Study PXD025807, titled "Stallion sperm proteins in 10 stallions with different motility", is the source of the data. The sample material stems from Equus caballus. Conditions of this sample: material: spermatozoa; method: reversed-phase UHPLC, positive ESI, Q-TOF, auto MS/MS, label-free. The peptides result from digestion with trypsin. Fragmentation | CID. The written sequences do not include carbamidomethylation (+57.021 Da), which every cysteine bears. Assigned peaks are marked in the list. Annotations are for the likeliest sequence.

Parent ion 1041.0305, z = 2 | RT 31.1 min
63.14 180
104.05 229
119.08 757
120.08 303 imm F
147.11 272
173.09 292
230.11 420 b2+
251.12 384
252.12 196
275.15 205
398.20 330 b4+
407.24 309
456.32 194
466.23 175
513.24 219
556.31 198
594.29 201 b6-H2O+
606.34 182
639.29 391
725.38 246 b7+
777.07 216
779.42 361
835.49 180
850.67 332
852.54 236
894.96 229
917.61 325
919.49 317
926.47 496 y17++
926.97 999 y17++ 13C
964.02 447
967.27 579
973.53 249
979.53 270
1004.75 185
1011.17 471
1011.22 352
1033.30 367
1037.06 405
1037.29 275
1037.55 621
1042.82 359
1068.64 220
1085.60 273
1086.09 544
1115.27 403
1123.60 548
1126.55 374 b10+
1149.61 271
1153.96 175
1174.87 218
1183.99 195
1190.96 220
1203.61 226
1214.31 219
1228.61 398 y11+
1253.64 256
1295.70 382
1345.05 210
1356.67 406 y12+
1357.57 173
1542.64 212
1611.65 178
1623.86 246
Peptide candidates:
1. TQPADVLQWSAGYFSALAR: 90%
PTMs: none
Chemical formula: C95H141N25O28
Calculated mass: 2080.0378 Da
Mass error: +4.2 ppm
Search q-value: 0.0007
From protein: Ropporin-1-like protein (ROPN1L, F6ZXW0)
Position in protein: 60-78
Species: Equus caballus
Stretches of unproven order: T1-Q2, P3-A4, D5-L7, W9-S10, A11-R19